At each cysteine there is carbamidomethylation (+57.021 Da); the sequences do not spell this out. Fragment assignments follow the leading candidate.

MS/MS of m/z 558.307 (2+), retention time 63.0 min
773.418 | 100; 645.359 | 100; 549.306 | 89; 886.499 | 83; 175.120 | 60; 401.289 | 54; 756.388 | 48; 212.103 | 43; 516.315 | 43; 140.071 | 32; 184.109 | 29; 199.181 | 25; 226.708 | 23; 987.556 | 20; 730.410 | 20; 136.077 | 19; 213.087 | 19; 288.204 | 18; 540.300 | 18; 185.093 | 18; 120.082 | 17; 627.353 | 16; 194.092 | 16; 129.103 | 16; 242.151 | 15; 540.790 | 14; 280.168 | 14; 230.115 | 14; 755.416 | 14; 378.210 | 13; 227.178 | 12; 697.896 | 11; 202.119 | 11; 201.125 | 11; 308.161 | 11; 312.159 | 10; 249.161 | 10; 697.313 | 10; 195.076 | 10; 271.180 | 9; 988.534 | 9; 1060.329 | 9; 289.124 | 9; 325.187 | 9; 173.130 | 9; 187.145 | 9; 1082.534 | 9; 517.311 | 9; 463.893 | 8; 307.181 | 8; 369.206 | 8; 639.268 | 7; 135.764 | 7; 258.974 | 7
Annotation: y1 = 175.12, y2 = 288.20, y3 = 401.29, y4 = 516.32, y5 = 645.36, y6 = 773.42, y7 = 886.50, y8 = 987.56, b2 = 230.12, y2-NH3 = 271.18, y5-H2O = 627.35, y6-NH3 = 756.39, y6-H2O++ = 378.21, b2-H2O = 212.10, b2-NH3 = 213.09, b3-H2O = 325.19, b6-H2O = 697.31, a2 = 202.12, prec-H2O++ = 549.31, internal LL-CO = 199.18, internal LL = 227.18, internal LQ = 242.15
What it could be: {"QTLQEDLLR": "99%"}
Monoisotopic mass: 1114.5982 Da
Bond coverage: 8 of 8
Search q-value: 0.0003
Species: Homo sapiens
Order taken from the database: none

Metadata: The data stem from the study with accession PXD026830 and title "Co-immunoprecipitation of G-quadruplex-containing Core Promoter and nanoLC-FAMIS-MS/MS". The sample originates from Homo sapiens. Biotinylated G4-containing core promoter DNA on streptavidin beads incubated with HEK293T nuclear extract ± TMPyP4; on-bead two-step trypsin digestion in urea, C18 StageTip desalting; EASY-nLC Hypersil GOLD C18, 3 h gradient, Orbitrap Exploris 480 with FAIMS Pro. Experimental condition: strain: HEK293T; material: nuclear extract; extract: pull-down with biotinylated G4-containing core promoter DNA; treatment: TMPyP4; dose: 20 µM. Proteins were digested with trypsin. The spectra come from Orbitrap Exploris 480, and fragmentation was by HCD.